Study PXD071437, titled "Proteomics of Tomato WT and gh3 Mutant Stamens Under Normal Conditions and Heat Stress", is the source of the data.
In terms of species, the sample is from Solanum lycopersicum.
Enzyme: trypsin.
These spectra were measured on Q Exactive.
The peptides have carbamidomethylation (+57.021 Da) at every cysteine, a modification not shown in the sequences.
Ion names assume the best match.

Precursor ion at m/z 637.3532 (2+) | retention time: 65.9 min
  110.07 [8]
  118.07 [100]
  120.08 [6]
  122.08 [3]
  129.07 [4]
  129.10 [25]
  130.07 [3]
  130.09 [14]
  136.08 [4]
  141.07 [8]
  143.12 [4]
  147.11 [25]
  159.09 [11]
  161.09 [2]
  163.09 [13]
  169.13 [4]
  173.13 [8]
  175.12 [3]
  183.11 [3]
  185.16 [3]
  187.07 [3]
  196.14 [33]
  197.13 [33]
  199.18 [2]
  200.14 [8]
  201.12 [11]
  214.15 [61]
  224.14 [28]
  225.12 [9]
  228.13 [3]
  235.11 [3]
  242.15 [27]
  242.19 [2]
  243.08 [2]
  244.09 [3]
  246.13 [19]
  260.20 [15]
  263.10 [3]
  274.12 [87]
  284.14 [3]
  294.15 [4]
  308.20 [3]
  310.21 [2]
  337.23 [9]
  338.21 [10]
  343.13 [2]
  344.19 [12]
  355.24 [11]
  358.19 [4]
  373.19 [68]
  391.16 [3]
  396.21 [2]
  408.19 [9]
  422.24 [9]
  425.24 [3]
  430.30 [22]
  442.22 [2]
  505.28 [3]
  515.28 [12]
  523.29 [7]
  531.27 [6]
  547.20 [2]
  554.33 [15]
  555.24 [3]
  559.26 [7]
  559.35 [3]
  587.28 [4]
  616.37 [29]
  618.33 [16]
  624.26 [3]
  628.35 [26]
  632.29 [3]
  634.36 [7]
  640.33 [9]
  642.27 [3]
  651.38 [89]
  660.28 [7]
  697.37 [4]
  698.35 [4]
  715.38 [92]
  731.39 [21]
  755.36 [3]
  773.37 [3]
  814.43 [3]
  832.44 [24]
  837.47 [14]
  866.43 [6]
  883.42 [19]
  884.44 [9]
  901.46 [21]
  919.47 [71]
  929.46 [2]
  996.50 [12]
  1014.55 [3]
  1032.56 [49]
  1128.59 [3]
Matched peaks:
  919.47 y9
  214.15 a2
  1032.56 y10
  616.37 y6
  224.14 b2-H2O
  242.15 b2
  628.35 parent-H2O^2
  147.11 y1
  129.10 y1-H2O
  832.44 y8
  430.30 y4
  731.39 y7
  901.46 y9-H2O
  883.42 b9-H2O
  260.20 y2
  130.09 y1-NH3
  996.50 b10-H2O
  355.24 b3
  338.21 b3-NH3
  225.12 b2-NH3
  337.23 b3-H2O
  640.33 b6-H2O
  1014.55 y10-H2O
  425.24 b4-NH3
  244.09 int GEG
  814.43 y8-H2O
  559.35 y5
  242.19 y2-H2O
Putative IDs:
1. QLLSTDGEGLLK, very high
Modifications: none
Formula: C55H96N14O20
Theoretical neutral mass: 1272.6925 Da
Matched intensity: 39%
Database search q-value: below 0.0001